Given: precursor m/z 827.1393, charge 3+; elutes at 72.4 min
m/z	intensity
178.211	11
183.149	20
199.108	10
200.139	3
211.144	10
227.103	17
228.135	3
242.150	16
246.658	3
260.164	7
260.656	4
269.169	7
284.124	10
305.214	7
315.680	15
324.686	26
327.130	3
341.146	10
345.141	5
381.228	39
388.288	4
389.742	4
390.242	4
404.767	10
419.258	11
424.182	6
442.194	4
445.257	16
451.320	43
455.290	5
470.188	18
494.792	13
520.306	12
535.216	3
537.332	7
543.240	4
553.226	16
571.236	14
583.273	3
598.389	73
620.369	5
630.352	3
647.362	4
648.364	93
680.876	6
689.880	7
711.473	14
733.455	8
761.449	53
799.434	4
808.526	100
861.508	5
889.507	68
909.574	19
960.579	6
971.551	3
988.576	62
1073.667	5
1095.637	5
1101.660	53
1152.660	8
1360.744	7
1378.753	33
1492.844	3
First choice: [TMTpro]-NTQIQVLPEGGETPIFK[TMTpro]
Reliability: almost certain, 99%
Chemical formula: C100[13C]14H185N23[15N]4O33
Precursor mass error: -0.7 ppm
Explained intensity: 80%
Protein: Scinderin (Scin, Q60604)
Residues: 325-341
Termini: one end was not made by the enzyme
Annotated peaks:
LP-28 internal: 183.149
TP internal: 199.108
QV-28 internal: 200.139
LP internal: 211.144
PE internal: 227.103
QV internal: 228.135
QI internal: 242.150
PEG internal: 284.124
whole tag: 305.214
PEGG internal: 341.146
GGET internal: 345.141
y4^2+: 404.767
b1: 419.258
y1: 451.320
y5^2+: 455.290
PEGGE internal: 470.188
b2: 520.306
PEGGET internal: 571.236
y2: 598.389
a3: 620.369
b3-18: 630.352
b3: 648.364
y10-18^2+: 680.876
y10^2+: 689.880
y3: 711.473
a4: 733.455
b4: 761.449
y4: 808.526
a5: 861.508
b5: 889.507
y5: 909.574
a6: 960.579
b6-17: 971.551
b6: 988.576
a7: 1073.667
y7: 1095.637
b7: 1101.660
y8: 1152.660
y10-18: 1360.744
y10: 1378.753

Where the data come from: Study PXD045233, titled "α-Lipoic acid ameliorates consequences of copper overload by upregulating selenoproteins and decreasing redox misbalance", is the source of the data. The biological material was derived from Mus musculus. Conditions of this sample: strain: 3T3-L1; material: preadipocytes; method: TMTpro labelling, no fractionation. Proteins were subjected to digestion with trypsin. Dissociation method: HCD.